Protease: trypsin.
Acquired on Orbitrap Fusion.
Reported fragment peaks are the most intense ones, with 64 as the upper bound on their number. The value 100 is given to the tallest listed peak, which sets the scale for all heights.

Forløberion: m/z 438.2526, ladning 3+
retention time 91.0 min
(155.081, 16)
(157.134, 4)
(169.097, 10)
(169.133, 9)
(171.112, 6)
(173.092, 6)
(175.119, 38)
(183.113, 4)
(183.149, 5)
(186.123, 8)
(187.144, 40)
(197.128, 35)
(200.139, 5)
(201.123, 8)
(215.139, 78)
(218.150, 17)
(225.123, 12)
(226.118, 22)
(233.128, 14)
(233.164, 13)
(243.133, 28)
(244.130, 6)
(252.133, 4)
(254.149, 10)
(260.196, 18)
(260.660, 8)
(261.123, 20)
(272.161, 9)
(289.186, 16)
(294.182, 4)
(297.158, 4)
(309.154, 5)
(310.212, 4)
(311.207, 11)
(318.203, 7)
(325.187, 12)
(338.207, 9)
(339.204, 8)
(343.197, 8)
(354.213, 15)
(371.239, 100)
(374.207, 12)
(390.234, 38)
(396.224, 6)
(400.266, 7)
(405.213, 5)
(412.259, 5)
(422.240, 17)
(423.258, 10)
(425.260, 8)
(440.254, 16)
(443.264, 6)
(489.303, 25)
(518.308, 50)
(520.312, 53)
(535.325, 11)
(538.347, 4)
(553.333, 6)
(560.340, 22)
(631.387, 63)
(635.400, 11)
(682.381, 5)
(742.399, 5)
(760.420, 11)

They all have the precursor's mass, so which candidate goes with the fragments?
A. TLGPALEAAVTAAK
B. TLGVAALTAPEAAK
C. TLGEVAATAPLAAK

A fits best. Compare the matched b and y ions: 11 for A, 4 for B and 4 for C.

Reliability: almost certain
Explained peaks: 218.15: y2; 289.19: y3; 390.23: y4; 489.30: y5; 560.34: y6; 760.42: y8; 215.14: b2; 272.16: b3; 440.25: b5; 553.33: b6; 682.38: b7; 200.14: y2-H2O; 201.12: y2-NH3; 197.13: b2-H2O; 254.15: b3-H2O; 422.24: b5-H2O; 535.33: b6-H2O; 187.14: a2; 155.08: int. GP; 169.10: int. PA; 171.11: int. LG; 173.09: int. TA; 225.12: int. LE-H2O; 226.12: int. GPA; 243.13: int. LE; 244.13: int. TAA; 339.20: int. LGPA; 343.20: int. AAVT